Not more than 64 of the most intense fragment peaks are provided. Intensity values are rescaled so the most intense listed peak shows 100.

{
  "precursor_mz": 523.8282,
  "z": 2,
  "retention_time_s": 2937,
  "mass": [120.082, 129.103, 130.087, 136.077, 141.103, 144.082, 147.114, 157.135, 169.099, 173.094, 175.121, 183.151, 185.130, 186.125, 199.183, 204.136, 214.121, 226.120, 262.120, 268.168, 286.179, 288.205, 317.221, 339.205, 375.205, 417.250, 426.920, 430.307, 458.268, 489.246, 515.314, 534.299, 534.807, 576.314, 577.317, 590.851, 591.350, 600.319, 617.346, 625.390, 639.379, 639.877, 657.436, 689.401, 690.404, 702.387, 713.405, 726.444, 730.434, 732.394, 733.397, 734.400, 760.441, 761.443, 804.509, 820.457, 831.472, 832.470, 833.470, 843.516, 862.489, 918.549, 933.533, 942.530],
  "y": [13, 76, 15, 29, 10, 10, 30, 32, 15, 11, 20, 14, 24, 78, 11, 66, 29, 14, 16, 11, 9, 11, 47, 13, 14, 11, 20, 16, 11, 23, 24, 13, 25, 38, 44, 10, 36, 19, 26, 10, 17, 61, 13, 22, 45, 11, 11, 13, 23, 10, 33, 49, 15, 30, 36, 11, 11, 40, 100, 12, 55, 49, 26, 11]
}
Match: KNFNLILGK
How sure: confident
Modified residues: none
Theoretical neutral mass: 1045.6284 Da
Error: +12.8 ppm
Cleavages seen: 7 of 8
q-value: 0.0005
Observed mass: 1045.642 Da
Assignments:
y2-H2O 186.13
y1-H2O 129.10
y2 204.14
y8 918.55
y3 317.22
y7 804.51
y1 147.11
b5 617.35
prec-NH3²⁺ 515.31
b6 730.43
internal-NFNL 489.25
b5-NH3 600.32
y4 430.31
y1-NH3 130.09
b2-NH3 226.12
internal-FNL 375.21
y6 657.44
imm(F) 120.08
b7 843.52
b6-NH3 713.41

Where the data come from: For digestion, trypsin was used. The instrument in this experiment was Orbitrap Fusion Lumos; ions were fragmented by HCD.